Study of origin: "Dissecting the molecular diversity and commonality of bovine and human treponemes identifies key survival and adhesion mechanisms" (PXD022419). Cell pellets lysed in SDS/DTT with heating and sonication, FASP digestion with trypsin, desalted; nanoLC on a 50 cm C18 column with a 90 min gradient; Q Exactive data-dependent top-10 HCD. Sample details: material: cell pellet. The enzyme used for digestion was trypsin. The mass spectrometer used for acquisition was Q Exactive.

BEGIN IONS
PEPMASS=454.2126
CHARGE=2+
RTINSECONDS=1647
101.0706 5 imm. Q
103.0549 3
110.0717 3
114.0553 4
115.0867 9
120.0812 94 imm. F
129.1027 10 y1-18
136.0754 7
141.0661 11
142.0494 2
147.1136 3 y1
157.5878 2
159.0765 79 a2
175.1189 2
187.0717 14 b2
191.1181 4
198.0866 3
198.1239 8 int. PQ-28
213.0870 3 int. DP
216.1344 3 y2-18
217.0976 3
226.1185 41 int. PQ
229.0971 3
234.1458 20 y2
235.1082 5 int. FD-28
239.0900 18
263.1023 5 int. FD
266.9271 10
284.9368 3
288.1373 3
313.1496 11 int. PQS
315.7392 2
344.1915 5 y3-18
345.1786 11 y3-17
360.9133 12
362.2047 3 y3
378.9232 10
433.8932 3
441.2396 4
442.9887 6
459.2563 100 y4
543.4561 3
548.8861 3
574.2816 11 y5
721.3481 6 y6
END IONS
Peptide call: DAFDPQSK, probability 99%
PTMs: none; Chemical formula: C39H58N10O15; Calculated mass: 906.4083 Da; Mass error: +2.6 ppm; Matched intensity: 77%; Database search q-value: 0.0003; Precursor neutral mass: 906.411 Da; Residues the ladder does not order: D1-A2